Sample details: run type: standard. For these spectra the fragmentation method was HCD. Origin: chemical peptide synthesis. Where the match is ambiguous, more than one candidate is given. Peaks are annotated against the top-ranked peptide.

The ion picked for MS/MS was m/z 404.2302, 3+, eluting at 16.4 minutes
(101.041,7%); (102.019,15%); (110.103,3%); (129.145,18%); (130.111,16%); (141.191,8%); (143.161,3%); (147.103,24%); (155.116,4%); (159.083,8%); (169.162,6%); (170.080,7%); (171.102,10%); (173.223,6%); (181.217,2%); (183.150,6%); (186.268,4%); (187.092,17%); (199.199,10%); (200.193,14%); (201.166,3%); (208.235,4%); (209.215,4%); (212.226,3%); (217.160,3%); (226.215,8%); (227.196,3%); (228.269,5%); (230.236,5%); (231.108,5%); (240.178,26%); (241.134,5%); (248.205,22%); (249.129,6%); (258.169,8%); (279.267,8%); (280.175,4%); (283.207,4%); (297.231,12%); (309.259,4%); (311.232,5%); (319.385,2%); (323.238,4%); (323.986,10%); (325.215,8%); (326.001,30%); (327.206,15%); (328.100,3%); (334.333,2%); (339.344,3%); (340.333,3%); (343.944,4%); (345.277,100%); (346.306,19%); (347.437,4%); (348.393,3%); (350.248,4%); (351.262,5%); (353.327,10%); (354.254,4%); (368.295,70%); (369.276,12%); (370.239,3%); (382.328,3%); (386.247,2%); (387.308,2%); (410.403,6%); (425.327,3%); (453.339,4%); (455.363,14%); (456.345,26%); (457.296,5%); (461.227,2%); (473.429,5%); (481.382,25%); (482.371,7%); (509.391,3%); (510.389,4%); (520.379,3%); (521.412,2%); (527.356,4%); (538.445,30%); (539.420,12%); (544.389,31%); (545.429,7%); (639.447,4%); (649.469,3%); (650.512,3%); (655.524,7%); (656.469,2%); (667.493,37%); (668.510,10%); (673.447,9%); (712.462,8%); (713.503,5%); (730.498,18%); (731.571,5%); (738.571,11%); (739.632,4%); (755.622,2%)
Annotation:
y3-H2O: 327.206
Assignment: KPAALGEAQPTK 0.60